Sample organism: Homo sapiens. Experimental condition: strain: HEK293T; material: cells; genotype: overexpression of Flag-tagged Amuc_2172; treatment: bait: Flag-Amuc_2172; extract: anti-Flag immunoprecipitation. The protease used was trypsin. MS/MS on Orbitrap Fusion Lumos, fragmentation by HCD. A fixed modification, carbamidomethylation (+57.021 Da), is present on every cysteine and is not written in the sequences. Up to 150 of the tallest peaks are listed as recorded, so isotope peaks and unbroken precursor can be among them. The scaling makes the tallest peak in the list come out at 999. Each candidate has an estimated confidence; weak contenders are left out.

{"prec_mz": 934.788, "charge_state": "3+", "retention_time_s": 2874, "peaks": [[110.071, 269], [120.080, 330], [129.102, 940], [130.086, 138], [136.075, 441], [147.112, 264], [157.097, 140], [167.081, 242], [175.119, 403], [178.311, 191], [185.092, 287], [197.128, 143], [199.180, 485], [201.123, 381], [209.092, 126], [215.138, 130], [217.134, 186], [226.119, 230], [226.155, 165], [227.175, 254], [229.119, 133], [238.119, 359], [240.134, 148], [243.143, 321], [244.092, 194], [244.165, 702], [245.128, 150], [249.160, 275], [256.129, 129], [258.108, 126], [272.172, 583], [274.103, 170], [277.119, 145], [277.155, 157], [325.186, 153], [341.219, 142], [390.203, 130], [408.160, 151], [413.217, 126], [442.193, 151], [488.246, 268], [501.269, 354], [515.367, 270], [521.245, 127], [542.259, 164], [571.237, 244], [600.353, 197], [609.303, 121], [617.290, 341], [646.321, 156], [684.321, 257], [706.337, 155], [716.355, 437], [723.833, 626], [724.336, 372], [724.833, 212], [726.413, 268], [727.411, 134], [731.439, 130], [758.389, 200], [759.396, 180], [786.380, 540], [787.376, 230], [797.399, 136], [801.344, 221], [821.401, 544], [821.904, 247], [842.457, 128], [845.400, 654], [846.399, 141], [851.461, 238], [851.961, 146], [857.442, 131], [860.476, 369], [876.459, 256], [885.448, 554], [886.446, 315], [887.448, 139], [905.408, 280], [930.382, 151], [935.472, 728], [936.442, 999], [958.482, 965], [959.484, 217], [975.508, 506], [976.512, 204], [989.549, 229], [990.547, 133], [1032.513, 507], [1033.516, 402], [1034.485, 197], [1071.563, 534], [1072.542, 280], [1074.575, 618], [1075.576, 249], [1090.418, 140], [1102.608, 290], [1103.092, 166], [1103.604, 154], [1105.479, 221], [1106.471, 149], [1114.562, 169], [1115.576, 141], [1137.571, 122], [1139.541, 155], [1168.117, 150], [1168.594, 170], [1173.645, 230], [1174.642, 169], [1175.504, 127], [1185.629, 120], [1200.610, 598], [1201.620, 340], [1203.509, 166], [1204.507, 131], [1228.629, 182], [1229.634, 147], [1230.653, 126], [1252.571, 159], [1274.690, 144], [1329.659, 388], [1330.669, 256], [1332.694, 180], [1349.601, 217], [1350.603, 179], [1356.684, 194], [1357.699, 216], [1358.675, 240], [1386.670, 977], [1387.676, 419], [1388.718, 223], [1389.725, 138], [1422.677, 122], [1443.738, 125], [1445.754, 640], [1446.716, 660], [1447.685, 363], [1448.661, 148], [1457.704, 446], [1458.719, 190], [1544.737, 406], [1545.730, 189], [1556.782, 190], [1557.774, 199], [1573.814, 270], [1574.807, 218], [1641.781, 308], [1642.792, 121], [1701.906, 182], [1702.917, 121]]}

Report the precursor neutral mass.
It comes to 2801.342 Da, via (m/z − 1.00728) × 3.

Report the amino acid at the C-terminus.
Lysine, K.

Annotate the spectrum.
147.112: y1, 244.165: y2, 646.321: y5, 905.408: y8, 1105.479: y10, 1349.601: y12, 723.833: y13++, 277.155: b2, 786.380: b7, 885.448: b8, 1032.513: b9, 1228.629: b11, 1356.684: b12, 129.102: y1-H2O, 130.086: y1-NH3, 226.155: y2-H2O, 249.160: a2, 258.108: AEG internal, 274.103: EGS internal, 325.186: PVQ internal, 413.217: PPFA internal, 542.259: PPFAE internal, 110.071: imm H, 120.080: imm F, 136.075: imm Y, 724.336: y13++ 13C, 724.833: y13++ 13C2, 787.376: b7 13C, 886.446: b8 13C, 887.448: b8 13C2, 1033.516: b9 13C, 1229.634: b11 13C, 1350.603: y12 13C, 1357.699: b12 13C

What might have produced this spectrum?
IYATEAHVFPVQPPFAEGSDECLPK
ID confidence: high, 99%
Likely also present: DLPSAGEEILEVESEPR [z=2] - 175.119: y1, 229.119: b2, 272.172: y2, 488.246: y4, 617.290: y5, 716.355: y6, 845.400: y7, 958.482: y8, 1071.563: y9, 1200.610: y10, 1329.659: y11, 1386.670: y12, 1457.704: y13, 1544.737: y14